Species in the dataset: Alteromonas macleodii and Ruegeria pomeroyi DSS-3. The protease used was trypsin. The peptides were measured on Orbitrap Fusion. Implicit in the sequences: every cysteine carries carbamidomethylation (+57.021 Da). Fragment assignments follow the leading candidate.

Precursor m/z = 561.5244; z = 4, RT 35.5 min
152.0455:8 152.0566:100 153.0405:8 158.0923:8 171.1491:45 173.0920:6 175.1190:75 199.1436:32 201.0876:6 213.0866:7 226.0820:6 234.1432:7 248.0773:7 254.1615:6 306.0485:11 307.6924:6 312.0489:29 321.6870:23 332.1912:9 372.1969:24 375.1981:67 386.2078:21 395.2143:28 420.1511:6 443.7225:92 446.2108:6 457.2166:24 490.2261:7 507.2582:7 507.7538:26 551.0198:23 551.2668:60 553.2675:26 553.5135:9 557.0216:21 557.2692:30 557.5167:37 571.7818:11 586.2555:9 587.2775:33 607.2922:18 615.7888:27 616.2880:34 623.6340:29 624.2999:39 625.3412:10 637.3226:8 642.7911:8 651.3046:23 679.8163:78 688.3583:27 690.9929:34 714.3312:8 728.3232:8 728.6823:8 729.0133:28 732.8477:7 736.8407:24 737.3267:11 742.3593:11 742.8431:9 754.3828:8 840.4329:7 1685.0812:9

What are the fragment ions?
y1 +R at 175.1190 | y3 +AE at 375.1981 | y4 +D at 490.2261 | y5 +P at 587.2775 | y6^2+ +R at 372.1969 | y9^2+ +AAE at 507.7538 | y10^2+ +S at 551.2668 | y11^2+ +E at 615.7888 | y12^2+ +A at 651.3046 | y13^2+ +G at 679.8163 | y14^2+ +N at 736.8407 | b5^2+ at 321.6870 | b6^2+ +E at 386.2078 | b9^2+ +NGA at 507.2582 | b10^2+ +E at 571.7818 | b17^3+ at 623.6340 | y1-NH3 at 158.0923 | y12-NH3^2+ at 642.7911 | y14-NH3^2+ at 728.3232 | b5-NH3 at 625.3412 | b6-NH3 at 754.3828 | p-H2O^4+ at 557.0216 | p-NH3^4+ at 557.2692 | internal AE-CO at 173.0920 | internal AE at 201.0876 | internal PD at 213.0866 | internal RP at 254.1615 | p-NH3^4+ M+1 at 557.5167 | y11^2+ M+1 at 616.2880

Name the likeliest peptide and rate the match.
  RRVTEENGAESAAERPDAER - 0.99

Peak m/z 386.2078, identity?
m/z 386.2078 is b6^2+: the first 6 residues (RRVTEE), charge 2+.

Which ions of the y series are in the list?
y1, y3, y4, y5, y6, y9, y10, y11, y12, y13 and y14.